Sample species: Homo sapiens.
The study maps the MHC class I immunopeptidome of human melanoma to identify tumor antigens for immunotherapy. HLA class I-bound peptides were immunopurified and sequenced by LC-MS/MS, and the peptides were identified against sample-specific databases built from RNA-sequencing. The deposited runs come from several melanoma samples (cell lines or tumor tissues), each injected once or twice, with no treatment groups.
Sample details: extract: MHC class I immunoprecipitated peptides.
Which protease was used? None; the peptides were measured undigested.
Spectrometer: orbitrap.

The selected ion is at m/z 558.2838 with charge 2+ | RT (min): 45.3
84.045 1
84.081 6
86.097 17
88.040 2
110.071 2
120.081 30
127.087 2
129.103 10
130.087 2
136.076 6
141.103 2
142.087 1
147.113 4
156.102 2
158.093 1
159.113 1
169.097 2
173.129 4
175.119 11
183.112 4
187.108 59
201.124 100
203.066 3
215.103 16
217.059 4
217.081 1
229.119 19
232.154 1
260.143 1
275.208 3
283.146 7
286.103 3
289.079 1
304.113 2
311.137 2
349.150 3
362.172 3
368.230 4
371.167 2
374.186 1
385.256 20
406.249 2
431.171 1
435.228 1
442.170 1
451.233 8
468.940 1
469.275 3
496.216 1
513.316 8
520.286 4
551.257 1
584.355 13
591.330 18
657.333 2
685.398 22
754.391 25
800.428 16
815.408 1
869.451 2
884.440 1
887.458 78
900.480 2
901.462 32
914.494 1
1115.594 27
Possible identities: {"DVFYANMKK": "99%"}
Molecular formula: C51H78N12O14S
Explained intensity: 37%
Backbone bonds with an ion: 7 of 8
Source protein: Protein mono-ADP-ribosyltransferase PARP14 (PARP14, Q460N5)
Neutral mass: 1114.553 Da
Fragment ions: 84.081 imm K-NH3, 88.040 a1, 120.081 imm F, 129.103 y1-H2O, 130.087 y1-NH3, 136.076 imm Y, 147.113 y1, 187.108 a2, 215.103 b2, 275.208 y2, 349.150 int YAN, 362.172 b3, 374.186 int NMK, 406.249 y3, 451.233 y7^2, 496.216 int FYAN, 520.286 y4, 591.330 y5, 754.391 y6, 884.440 y7-NH3, 901.462 y7